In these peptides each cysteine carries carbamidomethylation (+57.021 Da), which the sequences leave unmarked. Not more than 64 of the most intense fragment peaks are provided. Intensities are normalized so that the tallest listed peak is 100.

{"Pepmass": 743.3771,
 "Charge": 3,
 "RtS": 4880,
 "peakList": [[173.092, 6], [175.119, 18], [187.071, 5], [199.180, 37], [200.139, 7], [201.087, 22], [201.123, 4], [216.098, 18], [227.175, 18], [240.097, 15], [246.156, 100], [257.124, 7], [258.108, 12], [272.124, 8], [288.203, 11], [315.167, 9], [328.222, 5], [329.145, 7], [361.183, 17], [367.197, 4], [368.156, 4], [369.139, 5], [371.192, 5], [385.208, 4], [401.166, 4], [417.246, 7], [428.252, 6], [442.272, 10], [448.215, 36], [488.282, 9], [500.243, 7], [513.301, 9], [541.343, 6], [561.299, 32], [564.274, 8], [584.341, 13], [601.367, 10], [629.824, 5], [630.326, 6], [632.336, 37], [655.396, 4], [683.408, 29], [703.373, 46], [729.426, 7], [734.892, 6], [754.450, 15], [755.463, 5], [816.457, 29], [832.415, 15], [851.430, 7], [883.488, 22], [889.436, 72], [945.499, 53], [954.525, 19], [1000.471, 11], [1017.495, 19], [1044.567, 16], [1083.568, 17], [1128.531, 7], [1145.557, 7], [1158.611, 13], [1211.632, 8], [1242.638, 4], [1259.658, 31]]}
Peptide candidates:
  AKLEAAVAEAEQQGEAALSDAR: high
Modified residues: none
Chemical formula: C92H154N28O36
Calculated monoisotopic mass: 2227.1081 Da
Error: +0.6 ppm
Bond coverage: 18 of 21
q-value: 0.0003
From protein: Keratin, type II cuticular Hb5 (KRT85, P78386)
Order taken from the database: A1-K2, L3-A5
Peaks accounted for: internal EA-28 = 173.092, y1 = 175.119, internal GE = 187.071, b2 = 200.139, internal EA = 201.087, internal LS = 201.123, y4-17(2+) = 216.098, internal EQ-18 = 240.097, y2 = 246.156, internal QQ = 257.124, internal EQ = 258.108, internal EAA = 272.124, internal AEQ = 329.145, y3 = 361.183, internal EAAV = 371.192, internal LEAA = 385.208, internal AEAE = 401.166, y4 = 448.215, y10-18(2+) = 500.243, b5 = 513.301, y5 = 561.299, y11-18(2+) = 564.274, b6 = 584.341, y6 = 632.336, b7 = 683.408, y7 = 703.373, b8 = 754.450, y8 = 832.415, b9 = 883.488, y9 = 889.436, b10 = 954.525, y10-17 = 1000.471, y10 = 1017.495, b11 = 1083.568, y11-17 = 1128.531, y11 = 1145.557, b12 = 1211.632
Apparently also in the isolation window: LITNVESQLAEIR [z=2] - b2 = 227.175, y2 = 288.203, b3 = 328.222, y3 = 417.246, y4 = 488.282, y5 = 601.367, y6 = 729.426, y7 = 816.457, y8 = 945.499, y9 = 1044.567, y10 = 1158.611, y11 = 1259.658

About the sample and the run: Sample: Homo sapiens. Digestion was done with trypsin. Measured on Q Exactive (HCD).